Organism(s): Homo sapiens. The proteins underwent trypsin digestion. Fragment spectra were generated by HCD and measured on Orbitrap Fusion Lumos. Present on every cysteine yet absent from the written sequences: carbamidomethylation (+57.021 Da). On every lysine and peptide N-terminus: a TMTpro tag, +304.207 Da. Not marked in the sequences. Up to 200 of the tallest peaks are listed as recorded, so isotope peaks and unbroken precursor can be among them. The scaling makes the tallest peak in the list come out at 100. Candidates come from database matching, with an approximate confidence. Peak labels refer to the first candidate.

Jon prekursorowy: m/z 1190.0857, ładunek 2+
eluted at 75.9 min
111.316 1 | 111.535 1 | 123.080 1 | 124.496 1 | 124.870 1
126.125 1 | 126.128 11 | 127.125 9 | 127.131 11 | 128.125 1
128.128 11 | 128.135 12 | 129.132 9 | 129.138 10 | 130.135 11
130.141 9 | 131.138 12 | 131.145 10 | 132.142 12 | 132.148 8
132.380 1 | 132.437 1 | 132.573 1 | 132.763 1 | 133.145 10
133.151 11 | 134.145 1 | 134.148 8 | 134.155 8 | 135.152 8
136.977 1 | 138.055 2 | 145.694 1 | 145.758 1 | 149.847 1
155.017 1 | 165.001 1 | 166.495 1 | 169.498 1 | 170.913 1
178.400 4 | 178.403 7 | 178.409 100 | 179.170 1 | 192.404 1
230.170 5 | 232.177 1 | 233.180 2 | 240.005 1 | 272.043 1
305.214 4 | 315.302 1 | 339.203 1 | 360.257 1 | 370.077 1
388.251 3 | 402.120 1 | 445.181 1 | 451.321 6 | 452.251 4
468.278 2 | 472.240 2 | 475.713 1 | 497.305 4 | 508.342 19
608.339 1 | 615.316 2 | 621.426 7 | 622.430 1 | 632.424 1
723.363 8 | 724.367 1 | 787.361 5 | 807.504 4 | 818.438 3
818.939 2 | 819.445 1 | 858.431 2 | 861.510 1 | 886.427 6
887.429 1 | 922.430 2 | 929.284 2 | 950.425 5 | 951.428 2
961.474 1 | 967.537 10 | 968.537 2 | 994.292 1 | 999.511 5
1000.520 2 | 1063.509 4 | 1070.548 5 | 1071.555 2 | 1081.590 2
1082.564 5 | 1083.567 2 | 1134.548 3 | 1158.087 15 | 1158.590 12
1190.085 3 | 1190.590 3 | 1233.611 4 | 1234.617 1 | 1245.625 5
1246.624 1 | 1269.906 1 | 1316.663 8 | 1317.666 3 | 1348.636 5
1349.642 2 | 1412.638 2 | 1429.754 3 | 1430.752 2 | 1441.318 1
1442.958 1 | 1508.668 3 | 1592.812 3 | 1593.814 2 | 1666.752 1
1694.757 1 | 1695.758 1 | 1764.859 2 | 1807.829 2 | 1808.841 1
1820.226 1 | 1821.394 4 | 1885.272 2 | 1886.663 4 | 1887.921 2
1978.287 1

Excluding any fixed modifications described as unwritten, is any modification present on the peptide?
Yes, report oxidation on M1.

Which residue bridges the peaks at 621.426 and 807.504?
The interval measures 186.078 and matches tryptophan (W), residue mass 186.079.

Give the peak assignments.
y1 (451.321), y2 (508.342), y3 (621.426), y4 (807.504), y5 (967.537), y6 (1082.564), y7 (1245.625), y8 (1316.663), y9 (1429.754), y10 (1592.812), y12 (1764.859), b1 (452.251), b2 (615.316), b4 (787.361), b5 (950.425), b6 (1063.509), b7 (1134.548), b9 (1412.638), b3-64 (608.339), b4-64 (723.363), b5-64 (886.427), b6-64 (999.511), b7-64 (1070.548), b8-64 (1233.611), b9-64 (1348.636), b10-64 (1508.668), b11-64 (1694.757), b12-64 (1807.829), a5 (922.430), precursor-64^2 (1158.087), precursor^2 (1190.085), cleaved tag (305.214), reporter (126.125), reporter (126.128), reporter (127.125), reporter (127.131), reporter (128.125), reporter (128.128), reporter (128.135), reporter (129.132), reporter (129.138), reporter (130.135), reporter (130.141), reporter (131.138), reporter (131.145), reporter (132.142), reporter (132.148), reporter (133.145), reporter (133.151), reporter (134.145), reporter (134.148), reporter (134.155), reporter (135.152), y3+i (622.430), b4-64+i (724.367), b5-64+i (887.429), b5+i (951.428), y5+i (968.537), b6-64+i (1000.520), b7-64+i (1071.555), y6+i (1083.567), precursor-64^2+i (1158.590), precursor^2+i (1190.590), b8-64+i (1234.617), y7+i (1246.624), y8+i (1317.666), b9-64+i (1349.642), y9+i (1430.752), y10+i (1593.814), b11-64+i (1695.758), b12-64+i (1808.841)

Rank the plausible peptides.
M[+15.9949]YGDYIAYDCWLGK, almost certain, 99%